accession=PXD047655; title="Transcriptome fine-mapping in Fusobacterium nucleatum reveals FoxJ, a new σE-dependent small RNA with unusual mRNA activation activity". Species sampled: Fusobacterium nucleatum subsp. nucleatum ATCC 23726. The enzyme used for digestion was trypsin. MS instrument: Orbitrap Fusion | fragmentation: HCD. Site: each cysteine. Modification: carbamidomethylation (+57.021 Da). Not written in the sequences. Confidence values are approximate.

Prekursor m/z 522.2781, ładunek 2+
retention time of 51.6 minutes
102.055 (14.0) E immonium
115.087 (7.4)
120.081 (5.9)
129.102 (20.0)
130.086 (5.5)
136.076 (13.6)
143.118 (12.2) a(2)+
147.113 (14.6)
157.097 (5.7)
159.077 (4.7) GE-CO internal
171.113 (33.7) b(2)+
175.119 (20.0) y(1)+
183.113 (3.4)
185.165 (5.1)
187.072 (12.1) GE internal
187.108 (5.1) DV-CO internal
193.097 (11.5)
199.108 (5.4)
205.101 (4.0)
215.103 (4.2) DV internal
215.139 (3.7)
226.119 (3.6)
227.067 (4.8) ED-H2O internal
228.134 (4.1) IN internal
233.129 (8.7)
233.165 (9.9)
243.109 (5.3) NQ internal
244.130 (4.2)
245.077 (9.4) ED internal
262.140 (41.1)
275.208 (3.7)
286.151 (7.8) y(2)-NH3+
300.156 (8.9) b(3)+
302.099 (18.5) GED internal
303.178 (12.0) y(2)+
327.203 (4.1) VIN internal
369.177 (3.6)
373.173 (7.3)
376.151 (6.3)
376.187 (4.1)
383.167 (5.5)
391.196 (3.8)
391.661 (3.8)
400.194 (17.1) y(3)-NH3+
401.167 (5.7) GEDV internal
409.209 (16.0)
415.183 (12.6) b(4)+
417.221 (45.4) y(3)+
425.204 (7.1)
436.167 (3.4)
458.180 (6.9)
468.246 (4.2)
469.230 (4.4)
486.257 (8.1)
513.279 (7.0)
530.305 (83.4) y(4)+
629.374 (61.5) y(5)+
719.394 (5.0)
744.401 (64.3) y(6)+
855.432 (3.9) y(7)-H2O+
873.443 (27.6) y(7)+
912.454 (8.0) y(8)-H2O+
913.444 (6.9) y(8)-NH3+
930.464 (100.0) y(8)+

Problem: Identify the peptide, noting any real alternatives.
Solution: LGEDVINQR
Estimated probability: 0.99

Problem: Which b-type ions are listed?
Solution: b2, b3 and b4.

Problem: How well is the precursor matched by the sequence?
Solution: Calc. m/z 522.2776, error +0.9 ppm.

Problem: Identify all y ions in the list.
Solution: y1, y2, y3, y4, y5, y6, y7 and y8.